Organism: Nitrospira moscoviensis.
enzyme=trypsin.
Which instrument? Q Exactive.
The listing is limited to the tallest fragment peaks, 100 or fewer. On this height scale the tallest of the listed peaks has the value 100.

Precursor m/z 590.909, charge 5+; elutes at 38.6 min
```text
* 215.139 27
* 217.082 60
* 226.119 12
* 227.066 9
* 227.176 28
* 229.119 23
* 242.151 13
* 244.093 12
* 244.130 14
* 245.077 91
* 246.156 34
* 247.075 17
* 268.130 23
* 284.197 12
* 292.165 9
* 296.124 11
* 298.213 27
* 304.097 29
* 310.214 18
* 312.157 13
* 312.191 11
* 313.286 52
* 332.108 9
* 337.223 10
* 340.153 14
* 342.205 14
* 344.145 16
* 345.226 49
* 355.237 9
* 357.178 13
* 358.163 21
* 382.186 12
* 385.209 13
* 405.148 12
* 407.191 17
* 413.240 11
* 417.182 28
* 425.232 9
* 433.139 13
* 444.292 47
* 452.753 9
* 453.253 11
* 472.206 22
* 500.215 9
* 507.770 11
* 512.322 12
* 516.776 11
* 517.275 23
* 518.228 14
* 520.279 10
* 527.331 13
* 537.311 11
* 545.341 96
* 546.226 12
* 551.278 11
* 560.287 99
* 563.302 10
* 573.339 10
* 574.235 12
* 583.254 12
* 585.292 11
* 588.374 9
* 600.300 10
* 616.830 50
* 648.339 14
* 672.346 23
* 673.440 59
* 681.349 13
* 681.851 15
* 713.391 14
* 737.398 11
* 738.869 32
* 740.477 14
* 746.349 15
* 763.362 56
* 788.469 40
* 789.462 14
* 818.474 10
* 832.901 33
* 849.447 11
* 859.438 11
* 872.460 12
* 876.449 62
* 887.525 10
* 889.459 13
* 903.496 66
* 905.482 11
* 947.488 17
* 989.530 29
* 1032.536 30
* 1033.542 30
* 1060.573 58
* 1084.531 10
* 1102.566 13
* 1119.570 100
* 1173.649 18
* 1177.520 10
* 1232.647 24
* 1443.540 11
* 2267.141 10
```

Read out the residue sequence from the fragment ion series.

Precursor record: m/z 590.909 | charge 5+ | neutral mass 2949.509 Da.

y ions: C-terminus first, starting mass water plus a proton (19.018):
y2 246.156: +227.138 = a mass that would fit A + R, or L/I + N, or Q + V
y3 345.226: +99.070 = V
y4 444.292: +99.066 = V
y5 545.341: +101.049 = T
y6 673.440: +128.099 = K
y7 788.469: +115.029 = D
y8 903.496: +115.027 = D
y9 1032.536: +129.040 = E
y10 1119.570: +87.034 = S
y11 1232.647: +113.077 = L/I
Last y ion to MH+: 1717.87 = residues not identified by this step

b series | from N-terminus | start H+ (1.007):
b2 292.165: +291.158 = a mass that would fit K + Y
b3 407.191: +115.026 = D
b4 520.279: +113.088 = L/I
b5 648.339: +128.060 = Q
b6 763.362: +115.023 = D
b7 876.449: +113.087 = L/I
b8 989.530: +113.081 = L/I
b9 1060.573: +71.043 = A
b10 1173.649: +113.076 = L/I

Given the precursor mass, the b ion at 1173.649 and the y ion at 1232.647 break bonds that are 545.23 apart: residues not identified by this step

That gives <291.158>DLQDLLAL<545.23>LSEDDKTVV<227.138>; these steps do not settle the rest. L is written for L/I.

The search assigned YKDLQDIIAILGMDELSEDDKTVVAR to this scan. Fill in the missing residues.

- YK: calculated 291.158, observed 291.158
- LGMDE: calculated 545.216, observed 545.23
- AR: calculated 227.138, observed 227.138
Peptide mass: 2949.501 Da (calculated).

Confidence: 0.99
Peak assignments: 246.156 (y2), 345.226 (y3), 444.292 (y4), 545.341 (y5), 673.440 (y6), 337.223 (y6++), 788.469 (y7), 903.496 (y8), 1032.536 (y9), 516.776 (y9++), 1119.570 (y10), 560.287 (y10++), 1232.647 (y11), 616.830 (y11++), 681.349 (y12++), 738.869 (y13++), 832.901 (y15++), 292.165 (b2), 407.191 (b3), 520.279 (b4), 648.339 (b5), 763.362 (b6), 382.186 (b6++), 876.449 (b7), 989.530 (b8), 1060.573 (b9), 1173.649 (b10), 527.331 (y5-H2O), 507.770 (y9-H2O++), 551.278 (y10-H2O++), 672.346 (y12-H2O++), 746.349 (b6-NH3), 217.082 (int(SE)), 227.066 (int(DE-H2O)), 227.176 (int(II)), 229.119 (int(DL)), 242.151 (int(LQ)), 244.093 (int(QD)), 244.130 (int(KD)), 245.077 (int(DE)), 247.075 (int(MD)), 284.197 (int(ILG)), 298.213 (int(IIA)), 304.097 (int(GMD)), 332.108 (int(SED)), 340.153 (int(DEL-H2O)), 342.205 (int(DII)), 355.237 (int(AILG)), 357.178 (int(DLQ)), 358.163 (int(DEL)), 413.240 (int(DIIA)), 417.182 (int(LGMD)), 433.139 (int(GMDE)), 472.206 (int(DLQD)), 681.851 (y12++ isotope), 1033.542 (y9 isotope)